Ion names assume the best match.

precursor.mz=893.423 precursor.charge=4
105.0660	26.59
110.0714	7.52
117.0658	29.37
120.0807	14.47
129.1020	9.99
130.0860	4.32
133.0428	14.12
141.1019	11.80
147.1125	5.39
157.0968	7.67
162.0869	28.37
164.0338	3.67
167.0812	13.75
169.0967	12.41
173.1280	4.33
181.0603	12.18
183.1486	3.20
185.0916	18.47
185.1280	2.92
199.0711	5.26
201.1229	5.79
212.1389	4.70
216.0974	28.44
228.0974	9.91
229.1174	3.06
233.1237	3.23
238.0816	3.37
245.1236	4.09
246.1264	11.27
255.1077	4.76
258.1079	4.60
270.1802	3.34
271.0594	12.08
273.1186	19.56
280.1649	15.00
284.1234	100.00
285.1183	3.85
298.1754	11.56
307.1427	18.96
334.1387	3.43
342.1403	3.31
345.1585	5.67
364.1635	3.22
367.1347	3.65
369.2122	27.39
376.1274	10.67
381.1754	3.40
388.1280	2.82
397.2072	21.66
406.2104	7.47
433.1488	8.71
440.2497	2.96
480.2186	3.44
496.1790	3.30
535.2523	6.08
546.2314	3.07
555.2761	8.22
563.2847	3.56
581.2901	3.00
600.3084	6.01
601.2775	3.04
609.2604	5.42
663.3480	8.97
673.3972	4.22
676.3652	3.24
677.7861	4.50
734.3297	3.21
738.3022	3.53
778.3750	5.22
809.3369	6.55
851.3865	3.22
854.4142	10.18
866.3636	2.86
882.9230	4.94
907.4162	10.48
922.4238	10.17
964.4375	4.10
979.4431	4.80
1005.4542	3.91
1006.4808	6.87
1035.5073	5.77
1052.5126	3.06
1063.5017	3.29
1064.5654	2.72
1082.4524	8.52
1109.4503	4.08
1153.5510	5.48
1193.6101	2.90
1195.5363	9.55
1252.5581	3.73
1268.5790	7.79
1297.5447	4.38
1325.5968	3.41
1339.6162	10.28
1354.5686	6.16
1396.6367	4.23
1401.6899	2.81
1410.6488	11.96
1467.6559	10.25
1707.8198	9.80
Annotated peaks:
110.0714 → H immonium
117.0658 → a1
120.0807 → F immonium
129.1020 → y1-H2O
130.0860 → y1-NH3
133.0428 → C(cam) immonium
147.1125 → y1
245.1236 → a2
255.1077 → b2-H2O
258.1079 → int(AAD)
273.1186 → b2
280.1649 → int(LPS-H2O)
284.1234 → int(PAD)
298.1754 → int(LPS)
307.1427 → y2
334.1387 → int(ADF)
345.1585 → int(C[Carbamidomethyl]LA)
367.1347 → int(HDN)
369.2122 → int(PSIA)
381.1754 → y6-NH3²⁺
397.2072 → int(IPAD)
406.2104 → y3
433.1488 → b3
440.2497 → int(PSIAA)
480.2186 → int(HDNI)
496.1790 → int(EHDN)
535.2523 → y4
546.2314 → b4
555.2761 → int(PSIAAD)
581.2901 → int(PADLPS)
663.3480 → y5
677.7861 → b11²⁺
734.3297 → b12²⁺
778.3750 → y6
854.4142 → y15²⁺
907.4162 → y7
1006.4808 → y8
1052.5126 → y19²⁺
1153.5510 → y9
1268.5790 → y10
1339.6162 → y11
1354.5686 → b11
1410.6488 → y12
1467.6559 → b12
1707.8198 → y15
Peptide call: [Carbamidomethyl]-SQC[Carbamidomethyl]LAEIEHDNIPADLPSIAADFVEDKEVC[Carbamidomethyl]K
Probability: 0.60
Runners-up: something else, 0.40

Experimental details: The origin of the sample is Rattus norvegicus. Experimental condition: method: nanoLC-MS/MS, data-dependent acquisition, label-free. Protease: trypsin.